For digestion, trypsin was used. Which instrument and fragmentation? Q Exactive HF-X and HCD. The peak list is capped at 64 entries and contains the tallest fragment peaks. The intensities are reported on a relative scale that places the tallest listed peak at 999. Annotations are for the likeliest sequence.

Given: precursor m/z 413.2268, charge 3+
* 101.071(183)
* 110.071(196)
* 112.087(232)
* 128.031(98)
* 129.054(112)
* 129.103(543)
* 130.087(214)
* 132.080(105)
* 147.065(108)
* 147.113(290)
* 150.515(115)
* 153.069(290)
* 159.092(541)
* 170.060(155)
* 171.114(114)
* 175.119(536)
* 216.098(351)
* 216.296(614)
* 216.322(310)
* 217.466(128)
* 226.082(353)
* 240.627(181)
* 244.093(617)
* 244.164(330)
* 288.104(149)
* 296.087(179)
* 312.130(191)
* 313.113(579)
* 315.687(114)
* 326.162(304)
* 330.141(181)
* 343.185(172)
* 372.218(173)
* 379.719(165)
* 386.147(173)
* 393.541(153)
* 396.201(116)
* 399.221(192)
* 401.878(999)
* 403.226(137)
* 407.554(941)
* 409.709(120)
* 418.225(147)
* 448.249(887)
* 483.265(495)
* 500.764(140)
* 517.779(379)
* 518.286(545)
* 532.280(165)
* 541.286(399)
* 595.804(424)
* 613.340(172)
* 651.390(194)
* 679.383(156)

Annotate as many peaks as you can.
m/z 175.119: y1 +R
m/z 403.226: y3 +VE
m/z 315.687: y5(2+) +AR
m/z 379.719: y6(2+) +Q
m/z 448.249: y7(2+) +H
m/z 343.185: b2 +WR
m/z 240.627: b3(2+) +H
m/z 418.225: b6(2+) +QAR
m/z 532.280: b8(2+) +VE
m/z 613.340: y5-NH3
m/z 517.779: y8-NH3(2+)
m/z 326.162: b2-NH3
m/z 409.709: b6-NH3(2+)
m/z 407.554: p-NH3(3+)
m/z 101.071: imm. Q
m/z 110.071: imm. H
m/z 112.087: imm. R-NH3
m/z 159.092: imm. W

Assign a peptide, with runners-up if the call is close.
WRHQARVER
Estimated confidence: almost certain, 99%
Alternative assignments: none

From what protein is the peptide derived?
Hsp90 co-chaperone Cdc37 (Cdc37, Q61081), residues 31 to 39.

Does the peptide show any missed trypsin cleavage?
2 missed: after R2 and R6.

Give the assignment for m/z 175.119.
The peak at m/z 175.119 is assigned to y1, which represents the last residue (R), charge 1+.

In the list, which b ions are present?
b2, b3, b6 and b8.